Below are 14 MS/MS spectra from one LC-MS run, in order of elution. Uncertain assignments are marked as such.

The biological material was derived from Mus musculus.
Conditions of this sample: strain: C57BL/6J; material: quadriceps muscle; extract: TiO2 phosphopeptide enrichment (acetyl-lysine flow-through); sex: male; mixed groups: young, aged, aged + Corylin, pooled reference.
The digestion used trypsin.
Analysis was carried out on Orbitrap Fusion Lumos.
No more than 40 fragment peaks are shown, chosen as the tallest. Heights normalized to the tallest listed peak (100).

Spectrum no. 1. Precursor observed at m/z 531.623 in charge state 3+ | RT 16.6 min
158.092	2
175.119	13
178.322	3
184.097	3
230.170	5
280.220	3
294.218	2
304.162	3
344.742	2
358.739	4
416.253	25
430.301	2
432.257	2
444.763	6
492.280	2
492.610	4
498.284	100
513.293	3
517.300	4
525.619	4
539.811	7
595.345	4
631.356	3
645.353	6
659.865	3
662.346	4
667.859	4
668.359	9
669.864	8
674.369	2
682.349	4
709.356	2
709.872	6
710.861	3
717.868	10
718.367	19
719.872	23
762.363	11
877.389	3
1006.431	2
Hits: {"[TMT6plex]-K[TMT6plex]EDTEK[Succinyl]ER": 0.50}
Fragment ions:
158.092	2	y1-NH3
175.119	13	y1
178.322	3	?
184.097	3	?
230.170	5	cleaved tag
280.220	3	?
294.218	2	b1++
304.162	3	y2
344.742	2	?
358.739	4	b2++
416.253	25	b3++
430.301	2	?
432.257	2	?
444.763	6	?
492.280	2	?
492.610	4	?
498.284	100	?
513.293	3	?
517.300	4	?
525.619	4	prec-H2O+++
539.811	7	?
595.345	4	?
631.356	3	?
645.353	6	b6++
659.865	3	?
662.346	4	?
667.859	4	?
668.359	9	?
669.864	8	?
674.369	2	?
682.349	4	?
709.356	2	?
709.872	6	b7++
710.861	3	?
717.868	10	?
718.367	19	?
719.872	23	?
762.363	11	y5
877.389	3	y6
1006.431	2	y7

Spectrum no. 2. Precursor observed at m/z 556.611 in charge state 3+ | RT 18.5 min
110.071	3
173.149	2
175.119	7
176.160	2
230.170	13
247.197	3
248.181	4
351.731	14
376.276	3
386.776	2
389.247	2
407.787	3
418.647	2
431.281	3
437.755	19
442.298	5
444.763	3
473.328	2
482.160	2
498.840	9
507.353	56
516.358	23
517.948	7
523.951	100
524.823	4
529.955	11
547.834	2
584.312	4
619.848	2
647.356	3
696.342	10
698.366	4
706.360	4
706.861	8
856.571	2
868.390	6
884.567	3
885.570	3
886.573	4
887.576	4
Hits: {"[TMT6plex]-K[TMT6plex]DGN[Deamidated]S[Phospho]HSVER": 0.40}
Fragment ions:
110.071	3	Imm-H
173.149	2	?
175.119	7	y1
176.160	2	?
230.170	13	cleaved tag
247.197	3	?
248.181	4	?
351.731	14	b2++
376.276	3	?
386.776	2	?
389.247	2	?
407.787	3	?
418.647	2	?
431.281	3	?
437.755	19	b4++
442.298	5	?
444.763	3	?
473.328	2	?
482.160	2	?
498.840	9	?
507.353	56	?
516.358	23	?
517.948	7	?
523.951	100	prec-H3PO4+++
524.823	4	?
529.955	11	?
547.834	2	?
584.312	4	b7-H3PO4++
619.848	2	?
647.356	3	?
696.342	10	y6-H3PO4
698.366	4	b9-H3PO4++
706.360	4	?
706.861	8	?
856.571	2	?
868.390	6	y8-H3PO4
884.567	3	?
885.570	3	?
886.573	4	?
887.576	4	?

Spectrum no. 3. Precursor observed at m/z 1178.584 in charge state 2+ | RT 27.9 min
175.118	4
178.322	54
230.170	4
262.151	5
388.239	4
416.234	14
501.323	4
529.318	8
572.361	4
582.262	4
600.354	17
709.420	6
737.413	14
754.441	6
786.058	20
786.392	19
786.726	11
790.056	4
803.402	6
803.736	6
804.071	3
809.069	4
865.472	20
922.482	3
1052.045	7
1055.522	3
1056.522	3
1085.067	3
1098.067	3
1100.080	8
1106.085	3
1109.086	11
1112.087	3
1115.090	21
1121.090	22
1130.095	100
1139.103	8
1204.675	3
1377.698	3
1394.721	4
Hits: {"[TMT6plex]-GEIAHQPLQPTGPSS[Phospho]RESR": 0.40, "[TMT6plex]-GEIAHQPLQPTGPS[Phospho]SRESR": 0.35, "[TMT6plex]-GEIAHQPLQPT[Phospho]GPSSRESR": 0.10}
Fragment ions for the first candidate:
175.118	4	y1
178.322	54	?
230.170	4	cleaved tag
262.151	5	y2
388.239	4	a2
416.234	14	b2
501.323	4	a3
529.318	8	b3
572.361	4	a4
582.262	4	?
600.354	17	b4
709.420	6	a5
737.413	14	b5
754.441	6	?
786.058	20	?
786.392	19	?
786.726	11	?
790.056	4	?
803.402	6	?
803.736	6	?
804.071	3	?
809.069	4	?
865.472	20	b6
922.482	3	?
1052.045	7	?
1055.522	3	y10-H3PO4
1056.522	3	y10-H3PO4 iso1
1085.067	3	?
1098.067	3	?
1100.080	8	?
1106.085	3	?
1109.086	11	?
1112.087	3	?
1115.090	21	?
1121.090	22	?
1130.095	100	?
1139.103	8	?
1204.675	3	?
1377.698	3	?
1394.721	4	?

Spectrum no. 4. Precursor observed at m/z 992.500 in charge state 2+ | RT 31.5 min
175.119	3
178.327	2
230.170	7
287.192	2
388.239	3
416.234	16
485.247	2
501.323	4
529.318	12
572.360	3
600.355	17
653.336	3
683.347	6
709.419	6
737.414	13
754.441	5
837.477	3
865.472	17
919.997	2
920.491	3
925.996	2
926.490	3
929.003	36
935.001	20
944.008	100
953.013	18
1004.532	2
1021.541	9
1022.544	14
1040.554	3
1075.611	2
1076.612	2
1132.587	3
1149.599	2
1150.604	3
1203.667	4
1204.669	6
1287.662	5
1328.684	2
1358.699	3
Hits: {"[TMT6plex]-GEIAHQPLQPTGPS[Phospho]SR": 0.50, "[TMT6plex]-GEIAHQPLQPTGPSS[Phospho]R": 0.40, "[TMT6plex]-GEIAHQPLQPT[Phospho]GPSSR": 0.10}
Fragment ions for the first candidate:
175.119	3	y1
178.327	2	?
230.170	7	cleaved tag
287.192	2	b1
388.239	3	a2
416.234	16	b2
485.247	2	y5-H3PO4
501.323	4	a3
529.318	12	b3
572.360	3	a4
600.355	17	b4
653.336	3	?
683.347	6	y7-H3PO4
709.419	6	a5
737.414	13	b5
754.441	5	?
837.477	3	a6
865.472	17	b6
919.997	2	?
920.491	3	?
925.996	2	?
926.490	3	?
929.003	36	?
935.001	20	?
944.008	100	?
953.013	18	?
1004.532	2	?
1021.541	9	y10-H3PO4
1022.544	14	?
1040.554	3	?
1075.611	2	b8
1076.612	2	b8 iso1
1132.587	3	?
1149.599	2	y11-H3PO4
1150.604	3	?
1203.667	4	b9
1204.669	6	?
1287.662	5	?
1328.684	2	?
1358.699	3	?

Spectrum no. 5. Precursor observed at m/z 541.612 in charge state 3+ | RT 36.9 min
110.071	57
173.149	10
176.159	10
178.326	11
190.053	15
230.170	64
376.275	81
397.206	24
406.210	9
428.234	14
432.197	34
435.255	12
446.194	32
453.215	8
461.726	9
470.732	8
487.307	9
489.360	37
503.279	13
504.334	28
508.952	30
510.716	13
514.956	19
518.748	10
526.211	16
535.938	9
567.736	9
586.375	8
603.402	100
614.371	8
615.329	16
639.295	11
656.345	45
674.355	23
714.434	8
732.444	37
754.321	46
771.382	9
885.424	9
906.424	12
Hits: {"[TMT6plex]-T[Phospho]DLN[Deamidated]HENLK[TMT6plex]": 0.90}
Fragment ions:
110.071	57	Imm-H
173.149	10	?
176.159	10	?
178.326	11	?
190.053	15	?
230.170	64	cleaved tag
376.275	81	y1
397.206	24	b5-H3PO4++
406.210	9	?
428.234	14	b2-H3PO4
432.197	34	?
435.255	12	y5++
446.194	32	b5++
453.215	8	?
461.726	9	b6-H3PO4++
470.732	8	?
487.307	9	?
489.360	37	y2
503.279	13	?
504.334	28	?
508.952	30	prec-H3PO4+++
510.716	13	b6++
514.956	19	?
518.748	10	b7-H3PO4++
526.211	16	b2
535.938	9	prec-NH3+++
567.736	9	b7++
586.375	8	y3-NH3
603.402	100	y3
614.371	8	?
615.329	16	?
639.295	11	b3
656.345	45	b4-H3PO4
674.355	23	?
714.434	8	y4-H2O
732.444	37	y4
754.321	46	b4
771.382	9	?
885.424	9	?
906.424	12	?

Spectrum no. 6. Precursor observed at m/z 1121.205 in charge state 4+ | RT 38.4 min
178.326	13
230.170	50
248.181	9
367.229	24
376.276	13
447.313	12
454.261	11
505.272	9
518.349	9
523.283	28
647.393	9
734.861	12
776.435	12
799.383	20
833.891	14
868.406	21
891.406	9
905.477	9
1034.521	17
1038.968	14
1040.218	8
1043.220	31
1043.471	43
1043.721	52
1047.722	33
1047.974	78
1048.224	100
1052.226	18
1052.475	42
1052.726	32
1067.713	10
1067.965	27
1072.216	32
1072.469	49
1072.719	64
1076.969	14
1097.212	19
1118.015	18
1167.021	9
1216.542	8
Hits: {"[TMT6plex]-HSS[Phospho]PHQS[Phospho]EDEEEPRDGPLGEDS[Phospho]ERYDEEEEAAK[TMT6plex]": 0.75}
Fragment ions:
178.326	13	?
230.170	50	cleaved tag
248.181	9	?
367.229	24	b1
376.276	13	y1
447.313	12	y2
454.261	11	b2
505.272	9	?
518.349	9	y3
523.283	28	b3-H3PO4
647.393	9	y4
734.861	12	y10++
776.435	12	y5
799.383	20	y11++
833.891	14	y12-H3PO4++
868.406	21	?
891.406	9	y13-H3PO4++
905.477	9	y6
1034.521	17	y7
1038.968	14	?
1040.218	8	?
1043.220	31	?
1043.471	43	?
1043.721	52	?
1047.722	33	?
1047.974	78	?
1048.224	100	?
1052.226	18	?
1052.475	42	?
1052.726	32	?
1067.713	10	?
1067.965	27	?
1072.216	32	?
1072.469	49	?
1072.719	64	?
1076.969	14	?
1097.212	19	?
1118.015	18	y18-H3PO4++
1167.021	9	?
1216.542	8	?

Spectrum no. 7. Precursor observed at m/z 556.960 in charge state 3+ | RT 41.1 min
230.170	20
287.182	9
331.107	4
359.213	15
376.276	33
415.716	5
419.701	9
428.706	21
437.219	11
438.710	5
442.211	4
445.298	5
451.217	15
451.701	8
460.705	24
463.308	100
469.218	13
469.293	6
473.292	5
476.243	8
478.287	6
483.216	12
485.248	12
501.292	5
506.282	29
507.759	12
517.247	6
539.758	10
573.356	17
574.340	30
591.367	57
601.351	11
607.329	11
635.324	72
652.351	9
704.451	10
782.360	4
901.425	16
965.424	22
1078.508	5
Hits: {"[TMT6plex]-EFEM[Oxidation]S[Dehydrated]NLQSK[TMT6plex]": 0.90}
Fragment ions:
230.170	20	cleaved tag
287.182	9	y3-H2O++
331.107	4	internal M[Oxidation]S[Dehydrated]N
359.213	15	b1
376.276	33	y1
415.716	5	?
419.701	9	?
428.706	21	?
437.219	11	?
438.710	5	?
442.211	4	?
445.298	5	y2-H2O
451.217	15	?
451.701	8	?
460.705	24	?
463.308	100	y2
469.218	13	?
469.293	6	?
473.292	5	?
476.243	8	?
478.287	6	a2
483.216	12	?
485.248	12	?
501.292	5	?
506.282	29	b2
507.759	12	?
517.247	6	?
539.758	10	?
573.356	17	y3-H2O
574.340	30	y3-NH3
591.367	57	y3
601.351	11	?
607.329	11	a3
635.324	72	b3
652.351	9	?
704.451	10	y4
782.360	4	b4
901.425	16	b6-CH4SO
965.424	22	b6
1078.508	5	b7

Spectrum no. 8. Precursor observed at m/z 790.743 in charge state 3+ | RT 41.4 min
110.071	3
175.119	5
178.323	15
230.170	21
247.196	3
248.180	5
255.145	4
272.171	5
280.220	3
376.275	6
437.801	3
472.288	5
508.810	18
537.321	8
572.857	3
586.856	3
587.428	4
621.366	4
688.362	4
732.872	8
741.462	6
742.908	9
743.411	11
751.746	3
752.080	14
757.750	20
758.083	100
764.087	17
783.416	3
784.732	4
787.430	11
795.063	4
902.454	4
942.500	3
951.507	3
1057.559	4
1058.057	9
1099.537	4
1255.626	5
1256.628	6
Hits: {"[TMT6plex]-K[TMT6plex]VSQDGVS[Phospho]QDVSETVPR with an M+1 precursor": 0.99}
Fragment ions:
110.071	3	?
175.119	5	y1
178.323	15	?
230.170	21	cleaved tag
247.196	3	?
248.180	5	?
255.145	4	y2-NH3
272.171	5	y2
280.220	3	?
376.275	6	?
437.801	3	?
472.288	5	y4
508.810	18	b5++
537.321	8	b6++
572.857	3	?
586.856	3	b7++
587.428	4	b1
621.366	4	b8-H3PO4++
688.362	4	y6
732.872	8	?
741.462	6	?
742.908	9	b10-H3PO4++
743.411	11	b10-H3PO4++ iso1
751.746	3	?
752.080	14	?
757.750	20	prec-H3PO4+++
758.083	100	prec-H3PO4+++ iso1
764.087	17	?
783.416	3	?
784.732	4	prec-NH3+++
787.430	11	y7
795.063	4	?
902.454	4	y8
942.500	3	?
951.507	3	?
1057.559	4	?
1058.057	9	?
1099.537	4	y10-H3PO4
1255.626	5	y12-H3PO4
1256.628	6	y12-H3PO4 iso1

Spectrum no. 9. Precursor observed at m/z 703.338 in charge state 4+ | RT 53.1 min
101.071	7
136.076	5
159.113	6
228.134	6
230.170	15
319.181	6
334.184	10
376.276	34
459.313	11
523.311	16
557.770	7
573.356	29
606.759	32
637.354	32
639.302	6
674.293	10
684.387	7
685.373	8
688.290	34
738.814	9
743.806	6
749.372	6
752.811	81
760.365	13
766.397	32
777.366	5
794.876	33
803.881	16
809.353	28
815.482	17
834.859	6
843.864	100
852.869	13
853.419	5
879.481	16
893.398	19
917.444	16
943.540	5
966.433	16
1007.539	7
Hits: {"[TMT6plex]-Q[Deamidated]AARS[Phospho]DSGEYELSVQIENM[Oxidation]K[TMT6plex]": 0.90}
Fragment ions:
101.071	7	Imm-Q
136.076	5	Imm-Y
159.113	6	?
228.134	6	internal VQ
230.170	15	cleaved tag
319.181	6	y3++
334.184	10	?
376.276	34	y1
459.313	11	y2-CH4SO
523.311	16	y2
557.770	7	b9-H3PO4++
573.356	29	y3-CH4SO
606.759	32	b9++
637.354	32	y3
639.302	6	b10-H3PO4++
674.293	10	?
684.387	7	?
685.373	8	?
688.290	34	b10++
738.814	9	?
743.806	6	b11-H2O++
749.372	6	y4-NH3
752.811	81	b11++
760.365	13	b12-H3PO4++
766.397	32	y4
777.366	5	?
794.876	33	?
803.881	16	b13-H3PO4++
809.353	28	b12++
815.482	17	y5-CH4SO
834.859	6	?
843.864	100	b13-H2O++
852.869	13	b13++
853.419	5	b14-H3PO4++
879.481	16	y5
893.398	19	b14-H2O++
917.444	16	b15-H3PO4++
943.540	5	y6-CH4SO
966.433	16	b15++
1007.539	7	y6

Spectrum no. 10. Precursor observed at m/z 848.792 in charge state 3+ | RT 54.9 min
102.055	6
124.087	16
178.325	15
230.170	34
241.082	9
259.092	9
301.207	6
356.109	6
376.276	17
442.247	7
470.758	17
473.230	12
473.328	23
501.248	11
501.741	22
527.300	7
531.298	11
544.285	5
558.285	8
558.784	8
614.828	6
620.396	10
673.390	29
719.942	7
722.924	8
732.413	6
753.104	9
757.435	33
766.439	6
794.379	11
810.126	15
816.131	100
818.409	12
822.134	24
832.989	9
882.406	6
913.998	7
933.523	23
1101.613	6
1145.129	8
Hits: {"[TMT6plex]-ATEIAASK[TMT6plex]DVSPS[Phospho]Q[Deamidated]FPK[TMT6plex]": 0.80, "[TMT6plex]-ATEIAASK[TMT6plex]DVS[Phospho]PSQFPK[TMT6plex] with an M+1 precursor": 0.10}
Fragment ions for the first candidate:
102.055	6	Imm-E
124.087	16	?
178.325	15	?
230.170	34	cleaved tag
241.082	9	?
259.092	9	?
301.207	6	b1
356.109	6	?
376.276	17	y1
442.247	7	?
470.758	17	?
473.230	12	?
473.328	23	y2
501.248	11	?
501.741	22	?
527.300	7	?
531.298	11	b3
544.285	5	?
558.285	8	?
558.784	8	?
614.828	6	?
620.396	10	y3
673.390	29	b9++
719.942	7	?
722.924	8	b10++
732.413	6	y4-NH3
753.104	9	?
757.435	33	b11-H2O++
766.439	6	b11++
794.379	11	?
810.126	15	?
816.131	100	prec-H3PO4+++
818.409	12	?
822.134	24	?
832.989	9	?
882.406	6	?
913.998	7	b14-H3PO4++
933.523	23	?
1101.613	6	y8-H3PO4
1145.129	8	?

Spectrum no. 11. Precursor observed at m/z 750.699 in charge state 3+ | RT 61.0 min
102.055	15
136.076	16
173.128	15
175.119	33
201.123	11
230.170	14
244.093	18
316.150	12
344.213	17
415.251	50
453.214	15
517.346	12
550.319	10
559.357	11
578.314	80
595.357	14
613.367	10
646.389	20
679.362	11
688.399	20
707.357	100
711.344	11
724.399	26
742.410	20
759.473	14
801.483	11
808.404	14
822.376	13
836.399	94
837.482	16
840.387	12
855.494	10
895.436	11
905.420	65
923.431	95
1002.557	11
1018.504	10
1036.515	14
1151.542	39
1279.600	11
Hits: {"[TMT6plex]-NAYEESLEHLET[Phospho]FK[TMT6plex] with an M+2 precursor": 0.98}
Fragment ions:
102.055	15	Imm-E
136.076	16	Imm-Y
173.128	15	internal SL-CO
175.119	33	?
201.123	11	internal SL
230.170	14	cleaved tag
244.093	18	?
316.150	12	?
344.213	17	b1
415.251	50	b2
453.214	15	?
517.346	12	?
550.319	10	a3
559.357	11	?
578.314	80	b3
595.357	14	?
613.367	10	?
646.389	20	?
679.362	11	a4
688.399	20	?
707.357	100	b4
711.344	11	?
724.399	26	?
742.410	20	?
759.473	14	?
801.483	11	?
808.404	14	a5
822.376	13	?
836.399	94	b5
837.482	16	?
840.387	12	?
855.494	10	?
895.436	11	a6
905.420	65	b6-H2O
923.431	95	b6
1002.557	11	?
1018.504	10	b7-H2O
1036.515	14	b7
1151.542	39	?
1279.600	11	?

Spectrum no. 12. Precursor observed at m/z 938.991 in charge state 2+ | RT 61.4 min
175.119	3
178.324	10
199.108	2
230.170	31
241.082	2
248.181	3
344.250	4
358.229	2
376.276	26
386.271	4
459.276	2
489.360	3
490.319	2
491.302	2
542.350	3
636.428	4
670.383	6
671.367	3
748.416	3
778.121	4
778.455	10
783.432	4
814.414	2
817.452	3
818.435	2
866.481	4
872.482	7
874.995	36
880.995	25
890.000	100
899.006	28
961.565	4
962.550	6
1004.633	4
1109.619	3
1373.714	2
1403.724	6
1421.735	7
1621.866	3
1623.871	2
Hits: {"[TMT6plex]-RQSS[Phospho]FPFNLN[Deamidated]K[TMT6plex]": 0.80}
Fragment ions:
175.119	3	?
178.324	10	?
199.108	2	?
230.170	31	cleaved tag
241.082	2	?
248.181	3	?
344.250	4	?
358.229	2	?
376.276	26	y1
386.271	4	b1
459.276	2	?
489.360	3	?
490.319	2	?
491.302	2	y2
542.350	3	?
636.428	4	?
670.383	6	b4-H3PO4
671.367	3	?
748.416	3	?
778.121	4	?
778.455	10	?
783.432	4	?
814.414	2	?
817.452	3	b5-H3PO4
818.435	2	?
866.481	4	?
872.482	7	?
874.995	36	?
880.995	25	?
890.000	100	prec-H3PO4++
899.006	28	?
961.565	4	?
962.550	6	y6
1004.633	4	?
1109.619	3	y7
1373.714	2	?
1403.724	6	b10-H3PO4
1421.735	7	?
1621.866	3	?
1623.871	2	?

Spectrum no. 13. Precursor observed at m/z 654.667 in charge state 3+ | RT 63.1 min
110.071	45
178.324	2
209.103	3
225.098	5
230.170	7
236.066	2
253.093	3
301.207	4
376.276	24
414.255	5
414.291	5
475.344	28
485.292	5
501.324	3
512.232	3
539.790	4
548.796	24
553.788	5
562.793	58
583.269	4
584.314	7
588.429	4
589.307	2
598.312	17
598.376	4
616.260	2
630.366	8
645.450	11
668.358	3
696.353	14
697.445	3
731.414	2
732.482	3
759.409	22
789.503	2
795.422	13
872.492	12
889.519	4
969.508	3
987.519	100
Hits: {"[TMT6plex]-TT[Phospho]ALVC[Methylthio]DNGSGLVK[TMT6plex]": 0.65, "[TMT6plex]-T[Phospho]TALVC[Methylthio]DNGSGLVK[TMT6plex]": 0.35}
Fragment ions for the first candidate:
110.071	45	?
178.324	2	?
209.103	3	?
225.098	5	?
230.170	7	cleaved tag
236.066	2	?
253.093	3	?
301.207	4	?
376.276	24	y1
414.255	5	b2-H3PO4
414.291	5	?
475.344	28	y2
485.292	5	b3-H3PO4
501.324	3	?
512.232	3	b2
539.790	4	?
548.796	24	?
553.788	5	?
562.793	58	?
583.269	4	b3
584.314	7	?
588.429	4	y3
589.307	2	?
598.312	17	?
598.376	4	b4-H3PO4
616.260	2	?
630.366	8	?
645.450	11	y4
668.358	3	a4
696.353	14	b4
697.445	3	b5-H3PO4
731.414	2	?
732.482	3	y5
759.409	22	?
789.503	2	y6
795.422	13	b5
872.492	12	?
889.519	4	?
969.508	3	?
987.519	100	?

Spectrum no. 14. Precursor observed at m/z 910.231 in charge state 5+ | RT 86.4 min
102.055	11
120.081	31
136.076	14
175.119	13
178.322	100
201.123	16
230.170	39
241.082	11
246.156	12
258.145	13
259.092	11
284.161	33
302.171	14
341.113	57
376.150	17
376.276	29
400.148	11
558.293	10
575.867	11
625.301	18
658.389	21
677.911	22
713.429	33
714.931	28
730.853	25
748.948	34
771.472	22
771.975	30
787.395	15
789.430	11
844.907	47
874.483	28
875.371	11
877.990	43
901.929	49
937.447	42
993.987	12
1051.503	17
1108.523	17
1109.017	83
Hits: {"[TMT6plex]-K[TMT6plex]YTLVSFGAAAGTGTEEEDGIPPTSESELDEETFS[Phospho]DAR with an M+2 precursor": 0.25, "[TMT6plex]-K[TMT6plex]YTLVSFGAAAGTGTEEEDGIPPTSESELDEET[Phospho]FSDAR with an M+2 precursor": 0.15, "[TMT6plex]-K[TMT6plex]YTLVSFGAAAGTGTEEEDGIPPTSES[Phospho]ELDEETFSDAR with an M+2 precursor": 0.10, "[TMT6plex]-K[TMT6plex]YTLVSFGAAAGTGTEEEDGIPPTS[Phospho]ESELDEETFSDAR with an M+2 precursor": 0.05}
Fragment ions for the first candidate:
102.055	11	Imm-E
120.081	31	Imm-F
136.076	14	Imm-Y
175.119	13	y1
178.322	100	?
201.123	16	?
230.170	39	cleaved tag
241.082	11	?
246.156	12	y2
258.145	13	?
259.092	11	?
284.161	33	?
302.171	14	?
341.113	57	?
376.150	17	?
376.276	29	?
400.148	11	?
558.293	10	?
575.867	11	b6++
625.301	18	?
658.389	21	?
677.911	22	b8++
713.429	33	b9++
714.931	28	?
730.853	25	?
748.948	34	b10++
771.472	22	?
771.975	30	?
787.395	15	?
789.430	11	?
844.907	47	?
874.483	28	?
875.371	11	?
877.990	43	?
901.929	49	?
937.447	42	?
993.987	12	?
1051.503	17	?
1108.523	17	?
1109.017	83	?